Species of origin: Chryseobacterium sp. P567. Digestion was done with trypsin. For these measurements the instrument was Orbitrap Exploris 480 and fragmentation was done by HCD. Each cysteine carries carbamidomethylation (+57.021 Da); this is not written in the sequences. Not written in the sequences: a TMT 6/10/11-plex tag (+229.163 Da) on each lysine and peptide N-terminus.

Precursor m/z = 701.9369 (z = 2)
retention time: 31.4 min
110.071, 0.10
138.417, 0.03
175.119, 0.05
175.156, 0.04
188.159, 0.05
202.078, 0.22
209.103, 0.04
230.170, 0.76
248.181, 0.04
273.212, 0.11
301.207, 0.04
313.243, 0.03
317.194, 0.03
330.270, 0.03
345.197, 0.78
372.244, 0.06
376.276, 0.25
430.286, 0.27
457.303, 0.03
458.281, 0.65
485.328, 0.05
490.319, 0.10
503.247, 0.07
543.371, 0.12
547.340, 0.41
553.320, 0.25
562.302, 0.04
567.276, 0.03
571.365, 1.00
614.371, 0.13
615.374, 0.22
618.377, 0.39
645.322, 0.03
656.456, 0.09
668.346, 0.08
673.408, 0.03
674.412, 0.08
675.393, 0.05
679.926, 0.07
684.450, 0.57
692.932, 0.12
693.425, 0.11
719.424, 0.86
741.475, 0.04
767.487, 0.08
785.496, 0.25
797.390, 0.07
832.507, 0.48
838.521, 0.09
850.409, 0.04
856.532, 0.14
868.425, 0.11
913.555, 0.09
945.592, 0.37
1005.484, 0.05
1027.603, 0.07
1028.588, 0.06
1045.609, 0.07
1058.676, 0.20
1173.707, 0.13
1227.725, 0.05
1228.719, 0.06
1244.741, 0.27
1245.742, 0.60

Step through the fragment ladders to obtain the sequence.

The precursor m/z of 701.9369 at charge 2+ translates to a neutral mass of 1401.859 Da.

Reading from the C-terminal end, the y series starts at water plus a proton (19.018):
y1 376.276: +357.258 = K(+229.16)
y2 490.319: +114.043 = N
y3 547.340: +57.021 = G
y4 618.377: +71.037 = A
y5 719.424: +101.047 = T
y6 832.507: +113.083 = L/I
y7 945.592: +113.085 = L/I
y8 1058.676: +113.084 = L/I
From the last y ion to the intact peptide (MH+): 344.19 = D with the terminal +229.16

From the N-terminus, the b series, with one proton (1.007) as its origin:
b1 345.197: +344.190 = D with the terminal +229.16
b2 458.281: +113.084 = L/I
b3 571.365: +113.084 = L/I
b4 684.450: +113.085 = L/I
b5 785.496: +101.046 = T
b6 856.532: +71.036 = A
b7 913.555: +57.023 = G
b8 1027.603: +114.048 = N
Remainder from the last b ion to MH+ minus water: 357.25 = K(+229.16)

Record: peptide DILITAGNK, matched; mass 1401.860 Da, calculated. The mass differences alone cannot distinguish L from I.

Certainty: 0.99
Fragment ions: {"376.276": "y1", "490.319": "y2", "547.340": "y3", "618.377": "y4", "719.424": "y5", "832.507": "y6", "945.592": "y7", "1058.676": "y8", "345.197": "b1", "458.281": "b2", "571.365": "b3", "684.450": "b4", "785.496": "b5", "856.532": "b6", "913.555": "b7", "1027.603": "b8", "767.487": "b5-H2O", "838.521": "b6-H2O", "430.286": "a2", "543.371": "a3", "656.456": "a4", "692.932": "precursor-H2O^2", "693.425": "precursor-NH3^2", "230.170": "cleaved tag"}